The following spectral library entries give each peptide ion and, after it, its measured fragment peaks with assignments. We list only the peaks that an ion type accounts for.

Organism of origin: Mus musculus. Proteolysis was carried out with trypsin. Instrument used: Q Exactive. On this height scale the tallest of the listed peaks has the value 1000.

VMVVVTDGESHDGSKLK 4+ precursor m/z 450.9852
129.103; 908 y1-H2O | 130.086; 248 y1-NH3 | 147.113; 345 y1 | 203.121; 587 a2 | 231.116; 1000 b2 | 260.197; 213 y2
298.213; 69 VVV internal | 330.185; 839 b3 | 401.258; 72 a4 | 429.253; 277 b4 | 436.233; 251 y8 2+ | 529.268; 238 y10 2+
532.347; 60 y5 | 586.783; 323 y11 2+ | 628.795; 61 y12-NH3 2+ | 637.307; 219 y12 2+ | 647.374; 104 y6
Confidence: 0.99